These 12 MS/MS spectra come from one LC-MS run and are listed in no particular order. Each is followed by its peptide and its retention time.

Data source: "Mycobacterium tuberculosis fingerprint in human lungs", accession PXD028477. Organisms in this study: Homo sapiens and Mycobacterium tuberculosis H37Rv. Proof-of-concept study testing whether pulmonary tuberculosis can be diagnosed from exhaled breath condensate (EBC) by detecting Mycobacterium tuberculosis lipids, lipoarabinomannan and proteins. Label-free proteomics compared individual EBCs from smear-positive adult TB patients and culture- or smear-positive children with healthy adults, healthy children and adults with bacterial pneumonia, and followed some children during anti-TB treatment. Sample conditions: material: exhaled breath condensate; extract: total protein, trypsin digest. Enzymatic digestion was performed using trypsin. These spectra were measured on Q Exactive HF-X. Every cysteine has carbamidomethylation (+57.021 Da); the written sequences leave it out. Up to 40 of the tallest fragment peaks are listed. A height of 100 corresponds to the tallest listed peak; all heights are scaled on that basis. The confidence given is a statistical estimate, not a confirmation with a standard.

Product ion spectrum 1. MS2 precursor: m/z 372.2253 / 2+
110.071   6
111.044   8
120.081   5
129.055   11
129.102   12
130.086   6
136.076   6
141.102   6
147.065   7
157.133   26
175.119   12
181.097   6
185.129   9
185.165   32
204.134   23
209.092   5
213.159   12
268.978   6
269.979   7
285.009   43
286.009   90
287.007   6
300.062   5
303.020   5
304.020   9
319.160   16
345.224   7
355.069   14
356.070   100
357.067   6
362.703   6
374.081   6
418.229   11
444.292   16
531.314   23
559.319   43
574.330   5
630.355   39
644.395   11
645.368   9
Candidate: IADVLGR
Confidence: 99%
Fragment assignments: {"157.133": "a(2)", "175.119": "y(1)", "185.129": "b(2)", "345.224": "y(3)", "444.292": "y(4)", "559.319": "y(5)", "630.355": "y(6)"}
Eluted at 25.9 min

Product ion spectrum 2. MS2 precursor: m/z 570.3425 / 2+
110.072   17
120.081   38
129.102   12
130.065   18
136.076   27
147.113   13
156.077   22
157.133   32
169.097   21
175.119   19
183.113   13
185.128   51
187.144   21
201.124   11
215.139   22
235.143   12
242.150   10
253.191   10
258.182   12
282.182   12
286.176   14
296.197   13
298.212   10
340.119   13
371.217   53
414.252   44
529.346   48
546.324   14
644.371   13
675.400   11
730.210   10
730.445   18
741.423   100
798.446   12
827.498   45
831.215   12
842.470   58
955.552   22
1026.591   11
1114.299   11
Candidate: LAITPDGLAIR
Confidence: 99%
Fragment assignments: {"157.133": "a(2)", "175.119": "y(1)", "185.128": "b(2)", "187.144": "int IT-CO", "215.139": "int IT", "242.150": "int GLA", "286.176": "int AIT", "298.212": "b(3)", "371.217": "y(7)²⁺", "529.346": "y(5)", "644.371": "y(6)", "741.423": "y(7)", "842.470": "y(8)", "955.552": "y(9)", "1026.591": "y(10)"}
Eluted at 51.9 min

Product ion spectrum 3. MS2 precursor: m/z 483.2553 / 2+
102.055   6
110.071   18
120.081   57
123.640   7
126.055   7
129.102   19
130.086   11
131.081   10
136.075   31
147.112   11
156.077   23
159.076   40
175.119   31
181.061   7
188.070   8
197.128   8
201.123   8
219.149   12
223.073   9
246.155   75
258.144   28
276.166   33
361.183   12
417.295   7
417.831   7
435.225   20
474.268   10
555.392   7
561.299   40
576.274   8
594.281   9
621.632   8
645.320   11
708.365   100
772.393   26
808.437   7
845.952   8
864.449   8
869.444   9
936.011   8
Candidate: TGVFSLDAR
Confidence: 99%
Fragment assignments: {"120.081": "immonium F", "131.081": "a(2)", "159.076": "b(2)", "175.119": "y(1)", "201.123": "int SL", "246.155": "y(2)", "258.144": "b(3)", "361.183": "y(3)", "474.268": "y(4)", "561.299": "y(5)", "708.365": "y(6)", "864.449": "y(8)"}
Eluted at 39.0 min

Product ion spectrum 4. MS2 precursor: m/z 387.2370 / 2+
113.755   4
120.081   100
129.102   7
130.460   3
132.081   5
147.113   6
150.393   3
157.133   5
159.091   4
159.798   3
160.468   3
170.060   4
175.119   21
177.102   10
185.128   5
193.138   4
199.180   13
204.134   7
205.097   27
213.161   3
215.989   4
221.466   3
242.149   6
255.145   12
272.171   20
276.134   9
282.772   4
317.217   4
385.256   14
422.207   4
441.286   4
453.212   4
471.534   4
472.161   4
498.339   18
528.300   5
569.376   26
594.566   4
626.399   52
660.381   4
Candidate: FGALIPR
Confidence: 99%
Fragment assignments: {"120.081": "immonium F", "157.133": "int AL-CO", "175.119": "y(1)", "177.102": "a(2)", "185.128": "int AL", "205.097": "b(2)", "242.149": "int GAL", "255.145": "y(2)-NH3", "272.171": "y(2)", "276.134": "b(3)", "385.256": "y(3)", "498.339": "y(4)", "569.376": "y(5)", "626.399": "y(6)"}
Eluted at 37.5 min

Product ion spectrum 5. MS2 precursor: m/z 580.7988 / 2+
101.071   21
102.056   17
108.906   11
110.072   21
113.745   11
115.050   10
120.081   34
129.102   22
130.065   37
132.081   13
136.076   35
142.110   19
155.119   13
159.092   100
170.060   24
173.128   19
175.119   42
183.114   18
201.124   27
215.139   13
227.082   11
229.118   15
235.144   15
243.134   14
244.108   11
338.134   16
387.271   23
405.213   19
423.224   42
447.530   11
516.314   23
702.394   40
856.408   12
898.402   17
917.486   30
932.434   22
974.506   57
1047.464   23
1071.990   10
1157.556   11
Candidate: WGSQWELVR
Confidence: 99%
Fragment assignments: {"101.071": "immonium Q", "102.056": "immonium E", "159.092": "immonium W", "175.119": "y(1)", "244.108": "b(2)", "387.271": "y(3)", "516.314": "y(4)", "702.394": "y(5)", "917.486": "y(7)", "974.506": "y(8)"}
Eluted at 49.9 min

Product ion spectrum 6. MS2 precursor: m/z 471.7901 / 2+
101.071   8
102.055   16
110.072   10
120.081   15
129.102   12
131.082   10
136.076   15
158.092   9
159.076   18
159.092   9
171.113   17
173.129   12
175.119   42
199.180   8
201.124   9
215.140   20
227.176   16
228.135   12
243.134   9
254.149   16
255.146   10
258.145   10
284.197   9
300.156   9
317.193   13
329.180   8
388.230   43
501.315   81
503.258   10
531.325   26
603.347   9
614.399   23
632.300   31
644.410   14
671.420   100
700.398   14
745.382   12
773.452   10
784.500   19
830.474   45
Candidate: ASLGIIAAAR
Confidence: 99%
Fragment assignments: {"131.082": "a(2)", "158.092": "y(1)-NH3", "159.076": "b(2)", "173.129": "int SL-CO", "175.119": "y(1)", "199.180": "int II-CO", "201.124": "int SL", "227.176": "int II", "254.149": "b(3)-H2O", "258.145": "int SLG", "284.197": "int LGI", "317.193": "y(3)", "329.180": "b(4)", "388.230": "y(4)", "501.315": "y(5)", "614.399": "y(6)", "671.420": "y(7)", "784.500": "y(8)"}
Probable second peptide in the scan: IGELTAALR/2 at m/z 472.28, with b(2) 171.113, b(3) 300.156, y(5) 531.325, y(6) 644.410, y(7) 773.452, y(8) 830.474
Eluted at 37.5 min

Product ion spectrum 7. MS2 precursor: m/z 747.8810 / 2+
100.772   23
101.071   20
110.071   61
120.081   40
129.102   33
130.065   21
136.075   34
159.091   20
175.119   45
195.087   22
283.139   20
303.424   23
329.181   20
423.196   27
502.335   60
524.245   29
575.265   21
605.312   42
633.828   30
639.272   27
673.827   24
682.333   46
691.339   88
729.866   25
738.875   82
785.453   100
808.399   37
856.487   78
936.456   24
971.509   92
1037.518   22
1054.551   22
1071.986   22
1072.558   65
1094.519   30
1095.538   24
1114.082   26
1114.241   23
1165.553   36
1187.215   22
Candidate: LDGHTDAPADLLTR
Confidence: 99%
Fragment assignments: {"110.071": "immonium H", "175.119": "y(1)", "195.087": "int GH", "423.196": "b(4)", "502.335": "y(4)", "524.245": "b(5)", "605.312": "y(11)²⁺", "633.828": "y(12)²⁺", "639.272": "b(6)", "682.333": "y(13)-H2O²⁺", "691.339": "y(13)²⁺", "738.875": "precursor-H2O²⁺", "785.453": "y(7)", "856.487": "y(8)", "971.509": "y(9)", "1054.551": "y(10)-H2O", "1072.558": "y(10)"}
Eluted at 36.1 min

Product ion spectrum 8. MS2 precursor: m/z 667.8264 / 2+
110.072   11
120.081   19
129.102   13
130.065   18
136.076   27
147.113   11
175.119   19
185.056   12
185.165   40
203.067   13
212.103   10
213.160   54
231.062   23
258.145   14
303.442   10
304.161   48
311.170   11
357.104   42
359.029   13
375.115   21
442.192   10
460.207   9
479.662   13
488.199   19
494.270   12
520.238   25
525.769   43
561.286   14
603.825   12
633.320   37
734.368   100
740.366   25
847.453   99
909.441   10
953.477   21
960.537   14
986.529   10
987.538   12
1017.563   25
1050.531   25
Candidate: DDSGLLTLTDER
Confidence: 99%
Fragment assignments: {"175.119": "y(1)", "203.067": "a(2)", "231.062": "b(2)", "258.145": "int SGL", "304.161": "y(2)", "357.104": "b(4)-H2O", "375.115": "b(4)", "460.207": "a(5)", "488.199": "b(5)", "520.238": "y(4)", "633.320": "y(5)", "734.368": "y(6)", "847.453": "y(7)", "960.537": "y(8)", "1017.563": "y(9)"}
Eluted at 49.3 min

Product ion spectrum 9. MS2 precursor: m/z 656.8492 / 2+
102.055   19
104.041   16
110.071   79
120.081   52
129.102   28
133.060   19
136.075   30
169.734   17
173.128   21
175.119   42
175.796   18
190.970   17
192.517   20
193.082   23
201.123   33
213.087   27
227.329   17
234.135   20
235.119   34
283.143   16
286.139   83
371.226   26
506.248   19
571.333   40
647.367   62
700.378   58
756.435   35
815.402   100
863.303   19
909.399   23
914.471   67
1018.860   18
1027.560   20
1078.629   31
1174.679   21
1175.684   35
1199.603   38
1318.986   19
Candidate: IGDLVDEPLWR
Confidence: 99%
Fragment assignments: {"102.055": "immonium E", "175.119": "y(1)", "286.139": "b(3)", "571.333": "y(4)", "700.378": "y(5)", "815.402": "y(6)", "914.471": "y(7)", "1027.560": "y(8)", "1199.603": "y(10)"}
Eluted at 58.5 min

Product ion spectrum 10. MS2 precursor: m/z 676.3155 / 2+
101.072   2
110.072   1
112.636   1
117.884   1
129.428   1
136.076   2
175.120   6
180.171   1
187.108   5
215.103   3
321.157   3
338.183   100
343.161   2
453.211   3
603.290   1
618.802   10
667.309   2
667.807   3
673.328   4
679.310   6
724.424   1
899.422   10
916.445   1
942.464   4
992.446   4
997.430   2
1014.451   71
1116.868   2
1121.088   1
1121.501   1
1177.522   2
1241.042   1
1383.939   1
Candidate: DVQSSRPEDYR
Confidence: 99%
Fragment assignments: {"101.072": "immonium Q", "136.076": "immonium Y", "175.120": "y(1)", "187.108": "a(2)", "215.103": "b(2)", "321.157": "y(2)-NH3", "338.183": "y(2)", "343.161": "b(3)", "453.211": "y(3)", "618.802": "y(10)²⁺", "667.309": "precursor-H2O²⁺", "667.807": "precursor-NH3²⁺", "673.328": "b(6)", "679.310": "y(5)", "899.422": "b(8)", "992.446": "y(8)-NH3", "997.430": "b(9)-NH3", "1014.451": "b(9)", "1177.522": "b(10)"}
Eluted at 14.8 min

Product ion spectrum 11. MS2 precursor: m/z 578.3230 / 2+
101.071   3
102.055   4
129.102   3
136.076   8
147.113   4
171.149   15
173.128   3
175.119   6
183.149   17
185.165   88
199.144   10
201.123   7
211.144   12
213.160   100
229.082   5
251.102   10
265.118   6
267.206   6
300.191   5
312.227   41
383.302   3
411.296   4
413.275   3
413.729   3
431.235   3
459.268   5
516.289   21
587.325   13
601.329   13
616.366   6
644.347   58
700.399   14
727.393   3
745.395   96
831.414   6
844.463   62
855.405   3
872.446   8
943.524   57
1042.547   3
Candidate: IVAGDVPESLR
Confidence: 99%
Fragment assignments: {"102.055": "immonium E", "175.119": "y(1)", "185.165": "a(2)", "213.160": "b(2)", "601.329": "y(5)", "700.399": "y(6)", "872.446": "y(8)", "1042.547": "y(10)"}
Eluted at 34.3 min

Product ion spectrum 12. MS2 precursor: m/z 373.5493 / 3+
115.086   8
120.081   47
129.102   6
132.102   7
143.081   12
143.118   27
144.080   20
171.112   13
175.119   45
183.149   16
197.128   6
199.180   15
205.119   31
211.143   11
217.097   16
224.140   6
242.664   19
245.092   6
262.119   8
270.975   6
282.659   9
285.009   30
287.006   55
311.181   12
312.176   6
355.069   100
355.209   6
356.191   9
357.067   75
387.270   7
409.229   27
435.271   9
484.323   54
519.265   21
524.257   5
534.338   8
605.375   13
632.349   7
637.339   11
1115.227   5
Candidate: GLTPIIDPHR
Confidence: 99%
Fragment assignments: {"143.118": "a(2)", "171.112": "b(2)", "175.119": "y(1)", "205.119": "y(3)²⁺", "312.176": "y(2)", "409.229": "y(3)", "524.257": "y(4)", "637.339": "y(5)"}
Eluted at 30.6 min